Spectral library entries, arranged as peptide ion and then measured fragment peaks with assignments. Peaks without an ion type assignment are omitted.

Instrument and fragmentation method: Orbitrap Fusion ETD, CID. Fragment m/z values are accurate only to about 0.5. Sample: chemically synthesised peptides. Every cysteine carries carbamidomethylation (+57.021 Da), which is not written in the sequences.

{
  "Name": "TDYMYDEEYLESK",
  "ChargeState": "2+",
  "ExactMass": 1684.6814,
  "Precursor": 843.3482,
  "data": [[345.19, 69, "y3-H2O"], [363.22, 102, "y3"], [380.18, 240, "b3"], [381.18, 35, "b3 13C"], [458.28, 23, "y4-H2O"], [476.29, 137, "y4"], [483.15, 44, "a4"], [493.23, 39, "b4-H2O"], [511.23, 118, "b4"], [639.35, 201, "y5"], [640.35, 62, "y5 13C"], [646.32, 38, "a5"], [656.28, 73, "b5-H2O"], [657.35, 38, "b5-H2O 13C"], [674.33, 177, "b5"], [675.30, 42, "b5 13C"], [735.50, 541, "y11 2+"], [768.41, 169, "y6"], [769.49, 63, "y6 13C"], [771.24, 40, "b6-H2O"], [789.32, 97, "b6"], [790.15, 45, "b6 13C"], [834.23, 335, "p-H2O 2+"], [897.42, 155, "y7"], [898.42, 56, "y7 13C"], [900.37, 27, "b7-H2O"], [918.29, 57, "b7"], [919.35, 25, "b7 13C"], [994.45, 38, "y8-H2O"], [1012.46, 629, "y8"], [1013.47, 213, "y8 13C"], [1029.35, 41, "b8-H2O"], [1047.34, 120, "b8"], [1048.38, 44, "b8 13C"], [1157.44, 41, "y9-H2O"], [1175.48, 999, "y9"], [1176.48, 405, "y9 13C"], [1192.48, 48, "b9-H2O"], [1210.40, 129, "b9"], [1211.37, 60, "b9 13C"], [1305.50, 47, "b10-H2O"], [1306.49, 326, "y10"], [1307.48, 129, "y10 13C"], [1323.49, 161, "b10"], [1324.51, 96, "b10 13C"], [1434.53, 33, "b11-H2O"], [1452.54, 135, "b11"], [1453.53, 80, "b11 13C"], [1469.58, 104, "y11"], [1470.60, 66, "y11 13C"], [1539.58, 37, "b12"]]
}
Certainty: 0.99

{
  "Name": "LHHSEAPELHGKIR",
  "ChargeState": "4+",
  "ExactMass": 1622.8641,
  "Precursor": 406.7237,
  "data": [[251.20, 112, "b2"], [302.76, 411, "b5 2+"], [305.91, 146, "y5 2+"], [317.41, 807, "y8 3+"], [338.13, 353, "b6 2+"], [362.24, 706, "y6 2+"], [384.78, 147, "b10 3+"], [388.26, 210, "b3"], [451.27, 226, "b8 2+"], [473.33, 246, "y4"], [474.36, 86, "y4 13C"], [475.33, 999, "b4 or y8 2+"], [504.53, 828, "y13 3+"], [510.98, 654, "y9 2+"], [604.28, 52, "b5"], [675.32, 136, "b6"], [676.31, 43, "b6 13C"]]
}
Certainty: 0.99

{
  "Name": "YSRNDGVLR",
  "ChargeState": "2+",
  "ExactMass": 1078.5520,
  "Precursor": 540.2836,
  "data": [[175.13, 130, "y1"], [288.18, 40, "y2"], [444.36, 999, "y4"], [445.32, 175, "y4 13C"], [458.90, 34, "y8 2+"], [521.30, 27, "b4"], [531.52, 796, "p-H2O 2+"], [559.35, 43, "y5"], [560.35, 21, "y5 13C"], [618.33, 31, "b5-H2O"], [619.31, 36, "b5-NH3"], [636.31, 945, "b5"], [637.30, 238, "b5 13C"], [656.36, 29, "y6-NH3"], [673.40, 144, "y6"], [674.44, 32, "y6 13C"], [693.31, 24, "b6"], [694.42, 10, "b6 13C"], [764.40, 34, "a7"], [792.39, 189, "b7"], [793.42, 72, "b7 13C"], [812.49, 41, "y7-NH3"], [813.45, 20, "y7-NH3 13C"], [877.47, 76, "a8"], [899.46, 65, "y8-NH3"], [900.59, 21, "y8-NH3 13C"], [905.43, 288, "b8"], [906.46, 113, "b8 13C"]]
}
Certainty: 0.99